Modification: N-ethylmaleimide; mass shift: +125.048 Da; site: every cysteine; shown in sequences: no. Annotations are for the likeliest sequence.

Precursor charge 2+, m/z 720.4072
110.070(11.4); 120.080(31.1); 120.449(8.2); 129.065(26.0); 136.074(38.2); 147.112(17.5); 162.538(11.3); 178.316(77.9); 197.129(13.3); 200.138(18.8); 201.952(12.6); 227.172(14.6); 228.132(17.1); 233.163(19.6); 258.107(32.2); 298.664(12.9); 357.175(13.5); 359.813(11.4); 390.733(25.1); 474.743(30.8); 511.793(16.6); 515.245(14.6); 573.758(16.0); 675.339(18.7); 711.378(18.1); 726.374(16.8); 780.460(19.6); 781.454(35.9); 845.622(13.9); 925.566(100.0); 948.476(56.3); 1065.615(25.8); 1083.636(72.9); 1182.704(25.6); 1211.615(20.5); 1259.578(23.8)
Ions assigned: {"b2": 129.065, "y1": 147.112, "internal LGG": 228.132, "b3": 258.107, "b4": 357.175, "b6": 515.245, "y9": 925.566, "y11": 1083.636, "y12": 1182.704}
Likeliest peptide: GAEVGTPVLLELGGK
Confidence: 90%
Mods: none
Elemental formula: C64H110N16O21
Precursor error: -2.3 ppm
Intensity explained: 34%
Backbone bonds with an ion: 5 of 14
Order not fixed by the main ion series: G1-A2, G5-T6, P7-G14

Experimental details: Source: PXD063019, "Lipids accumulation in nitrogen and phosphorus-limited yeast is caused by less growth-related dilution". Species listed for the study: Yarrowia lipolytica and Rhodotorula toruloides. Sample details: strain: IFO0880; material: cells; method: label-free data-dependent acquisition, Orbitrap Fusion Lumos. Proteins were digested with trypsin. Fragmentation was done with HCD.